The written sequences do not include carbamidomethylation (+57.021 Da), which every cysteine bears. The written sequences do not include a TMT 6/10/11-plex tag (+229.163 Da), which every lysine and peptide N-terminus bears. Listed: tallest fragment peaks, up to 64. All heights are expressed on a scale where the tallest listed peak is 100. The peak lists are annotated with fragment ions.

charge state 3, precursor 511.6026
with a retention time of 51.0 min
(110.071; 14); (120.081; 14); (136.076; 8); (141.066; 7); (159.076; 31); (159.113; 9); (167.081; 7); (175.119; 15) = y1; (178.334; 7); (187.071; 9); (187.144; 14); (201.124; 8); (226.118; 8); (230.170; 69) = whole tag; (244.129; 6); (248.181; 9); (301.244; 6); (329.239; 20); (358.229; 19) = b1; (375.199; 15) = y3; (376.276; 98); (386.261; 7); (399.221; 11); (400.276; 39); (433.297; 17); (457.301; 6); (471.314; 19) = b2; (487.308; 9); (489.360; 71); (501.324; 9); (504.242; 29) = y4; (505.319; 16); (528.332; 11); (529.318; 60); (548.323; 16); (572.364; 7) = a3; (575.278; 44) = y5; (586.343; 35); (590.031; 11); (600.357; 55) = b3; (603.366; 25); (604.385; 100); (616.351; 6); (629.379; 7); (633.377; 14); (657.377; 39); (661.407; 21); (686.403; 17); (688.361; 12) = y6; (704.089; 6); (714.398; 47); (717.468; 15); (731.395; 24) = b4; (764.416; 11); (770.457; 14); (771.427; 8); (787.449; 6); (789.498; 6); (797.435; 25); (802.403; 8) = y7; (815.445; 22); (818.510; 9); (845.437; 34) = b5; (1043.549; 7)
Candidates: {"QLEMNLAEAER": "99%"}
Molecular formula: C61[13C]4H110N17[15N]O22S; Calculated monoisotopic mass: 1531.7867 Da; Precursor mass error: -0.5 ppm; Explained intensity: 26%; Cleavages seen: 9 of 10; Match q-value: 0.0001; From protein: Golgin subfamily B member 1 (GOLGB1, Q14789); Residues: 768-778; Order taken from the database: A9-E10
Probably co-isolated: VAEGQTLDLK (3+, m/z 511.31): y1 376.276, b2 400.276, y2 489.360, b3 529.318, b4 586.343, y3 604.385, b5 714.398, y4 717.468, b6 815.445

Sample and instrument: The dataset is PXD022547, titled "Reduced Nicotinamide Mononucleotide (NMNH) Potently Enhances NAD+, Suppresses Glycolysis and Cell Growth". Sampled organism(s): Homo sapiens. Sample details: material: cultured cells. Enzymatic digestion was performed using trypsin. The spectra come from Orbitrap Fusion Lumos, and fragmentation was by HCD.